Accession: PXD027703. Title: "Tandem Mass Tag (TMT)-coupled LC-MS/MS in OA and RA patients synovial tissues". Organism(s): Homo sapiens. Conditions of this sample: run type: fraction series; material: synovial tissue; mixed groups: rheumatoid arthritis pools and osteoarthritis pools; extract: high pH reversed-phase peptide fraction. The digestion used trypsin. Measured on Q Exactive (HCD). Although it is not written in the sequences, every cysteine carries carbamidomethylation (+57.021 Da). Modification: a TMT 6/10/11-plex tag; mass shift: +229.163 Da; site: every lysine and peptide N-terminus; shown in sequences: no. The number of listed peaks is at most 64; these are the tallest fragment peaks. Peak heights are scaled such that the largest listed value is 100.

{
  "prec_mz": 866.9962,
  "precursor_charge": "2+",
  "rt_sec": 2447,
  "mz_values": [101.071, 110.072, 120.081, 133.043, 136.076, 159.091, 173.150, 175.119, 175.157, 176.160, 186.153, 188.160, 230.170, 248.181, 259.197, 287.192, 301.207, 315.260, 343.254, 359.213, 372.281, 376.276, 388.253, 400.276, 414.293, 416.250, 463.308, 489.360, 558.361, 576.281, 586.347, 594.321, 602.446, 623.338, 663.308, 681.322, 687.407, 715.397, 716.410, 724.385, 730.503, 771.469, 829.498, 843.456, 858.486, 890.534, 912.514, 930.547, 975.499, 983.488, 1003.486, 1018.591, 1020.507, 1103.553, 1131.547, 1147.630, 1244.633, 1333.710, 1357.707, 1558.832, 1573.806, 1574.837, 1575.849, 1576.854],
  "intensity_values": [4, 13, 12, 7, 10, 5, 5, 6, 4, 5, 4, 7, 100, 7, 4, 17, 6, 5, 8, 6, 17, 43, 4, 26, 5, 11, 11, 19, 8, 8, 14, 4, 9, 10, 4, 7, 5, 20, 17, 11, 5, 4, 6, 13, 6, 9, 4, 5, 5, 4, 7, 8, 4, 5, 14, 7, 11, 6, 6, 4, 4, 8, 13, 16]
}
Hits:
1) GLWEQCQLLK - 99%
Modifications: only the fixed ones
Formula: C73[13C]8H131N17[15N]2O20S
Mass error: +1.8 ppm
Share of listed intensity explained: 58%
Bond coverage: 9 of 9
From protein: von Willebrand factor (VWF, P04275)
Species: Homo sapiens
Order taken from the database: none
Fragment ions:
mz,ion
230.170,whole tag
376.276,y1
400.276,b2
715.397,b4
489.360,y2
372.281,a2
287.192,b1
1131.547,b7
843.456,b5
1244.633,b8
602.446,y3
890.534,y5
558.361,a3
1018.591,y6
1147.630,y7
1003.486,b6
133.043,immonium C(cam)
858.486,parent-NH3(2+)
1333.710,y8
1357.707,b9
687.407,a4
1103.553,a7
730.503,y4
159.091,immonium W
975.499,a6
259.197,a1
101.071,immonium Q